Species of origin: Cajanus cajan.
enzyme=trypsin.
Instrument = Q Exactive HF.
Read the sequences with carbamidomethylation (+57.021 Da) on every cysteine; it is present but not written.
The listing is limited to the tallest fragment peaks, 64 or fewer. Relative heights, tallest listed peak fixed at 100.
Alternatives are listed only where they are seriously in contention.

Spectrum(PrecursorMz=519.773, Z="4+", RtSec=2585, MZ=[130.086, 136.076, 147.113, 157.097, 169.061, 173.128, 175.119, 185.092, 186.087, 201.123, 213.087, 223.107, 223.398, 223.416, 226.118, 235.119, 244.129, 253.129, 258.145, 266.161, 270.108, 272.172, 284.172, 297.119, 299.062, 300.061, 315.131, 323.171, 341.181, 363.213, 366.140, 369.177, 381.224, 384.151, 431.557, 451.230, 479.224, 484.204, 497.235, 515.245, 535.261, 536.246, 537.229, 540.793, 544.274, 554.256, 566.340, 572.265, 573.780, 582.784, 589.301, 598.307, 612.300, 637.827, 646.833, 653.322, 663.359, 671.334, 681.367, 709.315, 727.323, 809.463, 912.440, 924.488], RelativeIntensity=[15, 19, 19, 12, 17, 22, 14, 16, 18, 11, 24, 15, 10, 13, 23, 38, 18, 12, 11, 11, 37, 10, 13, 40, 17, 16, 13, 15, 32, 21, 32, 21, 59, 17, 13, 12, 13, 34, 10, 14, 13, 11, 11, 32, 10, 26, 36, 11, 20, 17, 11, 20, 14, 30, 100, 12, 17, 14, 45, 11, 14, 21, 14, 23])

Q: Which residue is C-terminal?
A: K, lysine.

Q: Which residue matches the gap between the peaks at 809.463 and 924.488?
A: The distance between the peaks is 115.025, which fits the residue mass of aspartate (D), 115.027.

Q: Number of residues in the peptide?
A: 20 residues in total.

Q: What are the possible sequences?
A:
* EGQSIGVIPDGVDKDGKPHK - almost certain

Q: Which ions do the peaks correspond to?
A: 130.086 -> y1-NH3, 147.113 -> y1, 157.097 -> int(GV), 169.061 -> b2-H2O, 173.128 -> int(SI-CO), 185.092 -> int(PD-CO), 186.087 -> int(GQ), 201.123 -> int(SI), 213.087 -> int(PD), 235.119 -> int(PH), 244.129 -> int(DK), 258.145 -> int(SIG), 266.161 -> y2-H2O, 270.108 -> int(PDG), 284.172 -> y2, 297.119 -> b3-H2O, 315.131 -> b3, 363.213 -> y3-H2O, 369.177 -> int(PDGV), 381.224 -> y3, 384.151 -> b4-H2O, 431.557 -> y12³⁺, 484.204 -> int(PDGVD), 497.235 -> b5-H2O, 515.245 -> b5, 540.793 -> y10²⁺, 544.274 -> a6, 554.256 -> b6-H2O, 566.340 -> y5, 572.265 -> b6, 589.301 -> y11-H2O²⁺, 598.307 -> y11²⁺, 612.300 -> int(PDGVDK), 637.827 -> y12-H2O²⁺, 646.833 -> y12²⁺, 653.322 -> b7-H2O, 663.359 -> y6-H2O, 671.334 -> b7, 681.367 -> y6, 809.463 -> y7, 924.488 -> y8

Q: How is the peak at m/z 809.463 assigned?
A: The identity of the m/z 809.463 peak is y7: the last 7 residues (KDGKPHK), charge 1+.

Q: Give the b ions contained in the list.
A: b3, b5, b6 and b7.

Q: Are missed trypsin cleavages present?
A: 1, C-terminal to K14.

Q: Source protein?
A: Ferredoxin--NADP reductase, chloroplastic (KK1_012890, A0A151THT6), residues 120 to 139.